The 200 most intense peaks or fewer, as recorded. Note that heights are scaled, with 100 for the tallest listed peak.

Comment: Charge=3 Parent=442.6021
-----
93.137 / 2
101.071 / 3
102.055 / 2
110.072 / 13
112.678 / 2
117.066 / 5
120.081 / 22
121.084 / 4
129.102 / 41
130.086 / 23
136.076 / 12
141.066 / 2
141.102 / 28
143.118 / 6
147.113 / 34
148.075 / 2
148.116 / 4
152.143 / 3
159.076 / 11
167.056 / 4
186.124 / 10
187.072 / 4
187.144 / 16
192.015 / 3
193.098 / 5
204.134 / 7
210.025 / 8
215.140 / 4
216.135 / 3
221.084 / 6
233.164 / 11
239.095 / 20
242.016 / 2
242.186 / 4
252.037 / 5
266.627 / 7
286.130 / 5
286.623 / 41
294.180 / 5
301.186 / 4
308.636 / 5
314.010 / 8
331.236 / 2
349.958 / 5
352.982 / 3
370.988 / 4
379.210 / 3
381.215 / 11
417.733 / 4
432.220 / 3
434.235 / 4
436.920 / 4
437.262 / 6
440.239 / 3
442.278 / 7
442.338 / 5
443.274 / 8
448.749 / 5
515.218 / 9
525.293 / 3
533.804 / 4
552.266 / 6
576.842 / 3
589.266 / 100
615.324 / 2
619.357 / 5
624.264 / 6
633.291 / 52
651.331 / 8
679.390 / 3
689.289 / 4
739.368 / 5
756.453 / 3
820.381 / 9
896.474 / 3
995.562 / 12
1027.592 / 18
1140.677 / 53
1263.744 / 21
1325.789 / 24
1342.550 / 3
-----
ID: K(+57.02)LDRPTQVALK
Est. probability: 0.55
Competing matches: (+57.02)-KLDRPTQVALK [0.30]
These differ only in where the modification sits.
Assigned peaks (top candidate):
147.113	y1
331.236	y3
756.453	y7
1027.592	y9
1140.677	y10
448.749	b7++
995.562	b8
533.804	b9++
129.102	y1-H2O
130.086	y1-NH3
242.186	y2-H2O
141.102	b2-H2O++
440.239	b7-NH3++
525.293	b9-NH3++
436.920	precursor-NH3+++
1325.789	precursor
101.071	imm. Q
148.116	y1 iso1

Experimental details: Organism of origin: Flavobacterium johnsoniae. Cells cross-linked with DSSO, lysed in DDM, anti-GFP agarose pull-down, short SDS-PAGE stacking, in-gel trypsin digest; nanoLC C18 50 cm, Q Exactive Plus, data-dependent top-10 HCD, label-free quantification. Sample details: strain: CJ1827 (streptomycin-resistant derivative of ATCC 17061); material: cell lysate; medium: Casitone Yeast Extract (CYE); extract: anti-GFP co-immunoprecipitation after DSSO cross-linking. Peptides were produced with trypsin as the protease. The spectra were recorded on Q Exactive Plus. Peaks come from MaxQuant's processed lists, in which most multiply charged fragments are given as 1+.